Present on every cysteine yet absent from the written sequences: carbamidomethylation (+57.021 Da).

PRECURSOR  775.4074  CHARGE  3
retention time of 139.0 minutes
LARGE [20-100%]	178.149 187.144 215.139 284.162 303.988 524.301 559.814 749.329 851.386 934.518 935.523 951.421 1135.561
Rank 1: SHLIAGGLAGGLAAALTTPMDCVK
How sure: strong, 90%
Elemental formula: C100H170N28O31S2
Theoretical neutral mass: 2323.2028 Da
Matched intensity: 82%
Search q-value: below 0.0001
Precursor neutral mass: 2323.200 Da
Assigned peaks:
  187.14 LT-CO internal
  215.14 LT internal
  524.30 b12++
  559.81 b13++
  749.33 y6+
  934.52 b11+
  935.52 b11+ M+1
  951.42 y8+
  1135.56 y10+

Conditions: In terms of species, the sample is from Caenorhabditis elegans. Experimental condition: material: whole animals, neuronal proteins labelled by TurboID; genotype: pan-neuronal pkc-1(A160E) gain of function; pan-neuronal TurboID; time: young adult; extract: streptavidin-enriched proteins, total peptides. The digestion used trypsin. The fragmentation method was HCD, and the measurements were made on Q Exactive HF.